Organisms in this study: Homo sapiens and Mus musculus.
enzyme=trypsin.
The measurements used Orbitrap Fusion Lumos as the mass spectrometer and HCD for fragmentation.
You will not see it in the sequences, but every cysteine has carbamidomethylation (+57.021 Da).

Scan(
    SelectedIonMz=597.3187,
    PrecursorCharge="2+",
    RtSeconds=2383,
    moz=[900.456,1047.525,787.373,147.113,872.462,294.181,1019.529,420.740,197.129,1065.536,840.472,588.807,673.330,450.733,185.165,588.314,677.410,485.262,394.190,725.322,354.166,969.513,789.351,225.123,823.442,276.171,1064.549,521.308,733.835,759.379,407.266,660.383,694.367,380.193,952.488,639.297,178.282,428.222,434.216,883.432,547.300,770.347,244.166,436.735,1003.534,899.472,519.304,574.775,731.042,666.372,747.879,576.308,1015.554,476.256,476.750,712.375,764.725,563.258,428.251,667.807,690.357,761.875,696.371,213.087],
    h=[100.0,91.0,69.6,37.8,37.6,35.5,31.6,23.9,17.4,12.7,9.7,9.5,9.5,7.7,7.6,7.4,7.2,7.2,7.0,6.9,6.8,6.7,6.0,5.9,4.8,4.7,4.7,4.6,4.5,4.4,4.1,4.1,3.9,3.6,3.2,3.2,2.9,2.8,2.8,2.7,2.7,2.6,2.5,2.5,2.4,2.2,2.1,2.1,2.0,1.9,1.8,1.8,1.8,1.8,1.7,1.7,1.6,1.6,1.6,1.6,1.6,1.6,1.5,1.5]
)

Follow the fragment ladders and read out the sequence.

Precursor neutral mass is 1192.623 Da (m/z 597.3187, charge state 2+).

y ladder from the C-terminus, baseline water + proton = 19.018:
y1 147.113: +128.095 = K
y2 294.181: +147.068 = F
y3 407.266: +113.085 = L/I
y4 521.308: +114.042 = N
y5 677.410: +156.102 = R
y6 840.472: +163.062 = Y
y7 969.513: +129.041 = E
Delta mass, final y ion to intact peptide (MH+): 224.12 = an unread stretch

Reading the b ions from the N-terminus, with a proton (1.007) as the start:
b ion 225.123: +224.116 = an unread stretch
b ion 354.166: +129.043 = E
b ion 673.330: +319.164 = a mass that would fit R + Y
b ion 787.373: +114.043 = N
b ion 900.456: +113.083 = L/I
b ion 1047.525: +147.069 = F
Gap from the last b ion to MH+ - H2O: 128.09 = K

Sequence with mass gaps: (224.116 Da)EYRNLFK. L is written for L/I.

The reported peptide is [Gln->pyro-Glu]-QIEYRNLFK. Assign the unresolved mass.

[Gln->pyro-Glu]-QI weighs 224.116, for the gap of 224.116.
Its calculated mass is 1192.624 Da, and the precursor gives 1192.623.

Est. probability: 0.99
Identified fragments: y1 (147.113); a2 (197.129); b2 (225.123); y2-H2O (276.171); y2 (294.181); b3 (354.166); b6++ (394.190); y3 (407.266); y6++ (420.740); internal YRN (434.216); b7++ (450.733); y7-H2O++ (476.256); y7-NH3++ (476.750); y7++ (485.262); y4 (521.308); internal YRNL (547.300); internal EYRN (563.258); p-H2O++ (588.314); p-NH3++ (588.807); y5-NH3 (660.383); b5 (673.330); y5 (677.410); a6 (759.379); b6-NH3 (770.347); b6 (787.373); y6-NH3 (823.442); y6 (840.472); a7 (872.462); b7-NH3 (883.432); b7 (900.456); y7-NH3 (952.488); y7 (969.513); a8 (1019.529); b8 (1047.525)